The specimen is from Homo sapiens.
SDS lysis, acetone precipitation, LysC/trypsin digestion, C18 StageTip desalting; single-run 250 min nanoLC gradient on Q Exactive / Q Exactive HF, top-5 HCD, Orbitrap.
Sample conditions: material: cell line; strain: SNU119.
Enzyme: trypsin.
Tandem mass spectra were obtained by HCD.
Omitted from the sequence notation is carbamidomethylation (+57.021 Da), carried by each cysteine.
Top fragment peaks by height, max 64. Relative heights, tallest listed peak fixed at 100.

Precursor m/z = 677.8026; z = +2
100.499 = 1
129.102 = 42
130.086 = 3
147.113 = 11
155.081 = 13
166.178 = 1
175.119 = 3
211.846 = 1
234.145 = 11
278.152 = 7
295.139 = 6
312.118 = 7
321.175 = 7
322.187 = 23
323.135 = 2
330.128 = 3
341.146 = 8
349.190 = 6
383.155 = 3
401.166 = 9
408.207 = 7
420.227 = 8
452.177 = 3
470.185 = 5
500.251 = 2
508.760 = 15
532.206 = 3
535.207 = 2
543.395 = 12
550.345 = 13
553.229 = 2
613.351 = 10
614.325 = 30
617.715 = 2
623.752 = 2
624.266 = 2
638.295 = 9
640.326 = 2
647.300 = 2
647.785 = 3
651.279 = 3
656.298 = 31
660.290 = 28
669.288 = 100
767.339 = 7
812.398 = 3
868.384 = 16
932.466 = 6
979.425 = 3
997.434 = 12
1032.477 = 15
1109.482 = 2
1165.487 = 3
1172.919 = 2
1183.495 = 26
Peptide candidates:
  (+43.01)-KGEETEETSSSK (confidence 0.99)
Chemical formula: C52H87N15O27; Calculated monoisotopic mass: 1353.5896 Da; Bond coverage: 9 of 11; Measured neutral mass: 1353.591 Da; Residues the ladder does not order: G2-E3, E7-T8
Peaks accounted for:
100.499 = 1 n/a
129.102 = 42 y1-H2O
130.086 = 3 y1-NH3
147.113 = 11 y1
155.081 = 13 n/a
166.178 = 1 n/a
175.119 = 3 n/a
211.846 = 1 n/a
234.145 = 11 y2
278.152 = 7 n/a
295.139 = 6 n/a
312.118 = 7 n/a
321.175 = 7 y3
322.187 = 23 n/a
323.135 = 2 n/a
330.128 = 3 n/a
341.146 = 8 b3-NH3
349.190 = 6 n/a
383.155 = 3 n/a
401.166 = 9 n/a
408.207 = 7 y4
420.227 = 8 n/a
452.177 = 3 n/a
470.185 = 5 b4-NH3
500.251 = 2 n/a
508.760 = 15 n/a
532.206 = 3 n/a
535.207 = 2 n/a
543.395 = 12 n/a
550.345 = 13 n/a
553.229 = 2 n/a
613.351 = 10 n/a
614.325 = 30 n/a
617.715 = 2 n/a
623.752 = 2 n/a
624.266 = 2 n/a
638.295 = 9 y6
640.326 = 2 n/a
647.300 = 2 n/a
647.785 = 3 n/a
651.279 = 3 n/a
656.298 = 31 n/a
660.290 = 28 n/a
669.288 = 100 parent-NH3++
767.339 = 7 y7
812.398 = 3 n/a
868.384 = 16 y8
932.466 = 6 n/a
979.425 = 3 y9-H2O
997.434 = 12 y9
1032.477 = 15 n/a
1109.482 = 2 n/a
1165.487 = 3 y11-H2O
1172.919 = 2 n/a
1183.495 = 26 y11